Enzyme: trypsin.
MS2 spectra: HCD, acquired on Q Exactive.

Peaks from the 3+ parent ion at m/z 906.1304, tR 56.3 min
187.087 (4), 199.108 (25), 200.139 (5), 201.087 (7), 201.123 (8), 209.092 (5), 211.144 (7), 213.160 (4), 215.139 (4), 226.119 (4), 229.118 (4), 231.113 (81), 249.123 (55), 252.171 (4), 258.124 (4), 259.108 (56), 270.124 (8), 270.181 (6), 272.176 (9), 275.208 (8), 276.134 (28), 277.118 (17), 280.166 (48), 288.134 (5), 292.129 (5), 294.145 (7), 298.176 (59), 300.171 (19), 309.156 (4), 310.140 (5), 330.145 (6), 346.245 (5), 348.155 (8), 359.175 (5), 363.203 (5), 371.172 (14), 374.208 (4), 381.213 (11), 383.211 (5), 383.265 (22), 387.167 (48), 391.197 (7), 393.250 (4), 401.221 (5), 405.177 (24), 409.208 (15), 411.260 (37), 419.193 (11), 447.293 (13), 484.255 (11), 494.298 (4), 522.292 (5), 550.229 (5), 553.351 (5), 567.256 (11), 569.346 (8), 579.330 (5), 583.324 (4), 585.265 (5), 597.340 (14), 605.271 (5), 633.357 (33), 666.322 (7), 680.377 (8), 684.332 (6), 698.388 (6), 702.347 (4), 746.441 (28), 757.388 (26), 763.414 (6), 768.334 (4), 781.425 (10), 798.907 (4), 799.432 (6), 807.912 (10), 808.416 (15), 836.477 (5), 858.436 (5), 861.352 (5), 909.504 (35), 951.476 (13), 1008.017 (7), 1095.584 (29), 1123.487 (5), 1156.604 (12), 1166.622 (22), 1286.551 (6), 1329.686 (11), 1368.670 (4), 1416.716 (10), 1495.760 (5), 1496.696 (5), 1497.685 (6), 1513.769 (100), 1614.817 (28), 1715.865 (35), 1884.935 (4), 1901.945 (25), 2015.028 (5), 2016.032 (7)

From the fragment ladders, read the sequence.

With a charge of 3+, the precursor at m/z 906.1304 amounts to 2715.369 Da as a neutral molecule.

Stepping through the y ions from the C-terminus, beginning from water plus a proton (19.018):
y2 275.208: +256.190 = a gap consistent with K + K
y3 346.245: +71.037 = A
y4 447.293: +101.048 = T
y? 633.357: +186.064 = a gap consistent with W, or A + D, or E + G
y? 746.441: +113.084 = L/I
y? 909.504: +163.063 = Y
y? 1095.584: +186.080 = W
y? 1166.622: +71.038 = A
y? 1329.686: +163.064 = Y
y? 1416.716: +87.030 = S
y? 1513.769: +97.053 = P
y? 1614.817: +101.048 = T
y? 1715.865: +101.048 = T
y? 1901.945: +186.080 = W
y? 2015.028: +113.083 = L/I
Delta (MH+ - last y): 701.35 = residues left unassigned

Reading from the N-terminal end, the b series starts at a proton (1.007):
b2 277.118: +276.111 = a gap consistent with E + F
b3 405.177: +128.059 = Q
b? 702.347: +297.170 = residues left unassigned

So far the sequence reads [gap 276.111]Q[gap 297.170]LWTTPSYAWYL[gap 186.064]TA[gap 256.190], with masses in place of the unread parts. Each L may be isoleucine.

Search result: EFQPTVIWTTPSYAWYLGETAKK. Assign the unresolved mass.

Gap 276.111 -> EF (276.111)
Gap 297.170 -> PTV (297.169)
Gap 186.064 -> GE (186.064)
Gap 256.190 -> KK (256.190)
Its calculated mass is 2715.358 Da, and the precursor gives 2715.369.

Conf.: very high
Ion assignments: 1513.769 is y13, 298.176 is int. PTV, 259.108 is b2-H2O, 249.123 is a2, 387.167 is b3-H2O, 280.166 is int. PTV-H2O, 411.260 is int. PTVI, 1715.865 is y15, 909.504 is y8, 633.357 is y6, 1095.584 is y9, 1614.817 is y14, 276.134 is int. FQ, 746.441 is y7, 757.388 is y13++, 199.108 is int. PT, 1901.945 is y16, 405.177 is b3, 1166.622 is y10, 300.171 is int. IW, 277.118 is b2, 808.416 is y14++ M+1, 597.340 is int. PTVIW, 951.476 is y16++, 447.293 is y4, 1156.604 is y20++, 1329.686 is y11, 419.193 is int. PSYA, 1416.716 is y12, 807.912 is y14++, 272.176 is int. IW-CO, 275.208 is y2, 201.123 is int. TV, 348.155 is int. PSY, 270.124 is int. WT-H2O, 1008.017 is y17++, 2016.032 is y17 M+1, 330.145 is int. PSY-H2O, 698.388 is int. PTVIWT, 684.332 is b6-H2O, 200.139 is int. AK, 605.271 is int. PSYAW, 288.134 is int. WT, 1495.760 is y13-H2O, 346.245 is y3, 858.436 is y15++, 2015.028 is y17, 585.265 is b5-H2O, 401.221 is int. IWT, 768.334 is int. PSYAWY, 213.160 is int. VI, 258.124 is int. AW, 798.907 is y14-H2O++, 226.119 is int. QP, 702.347 is b6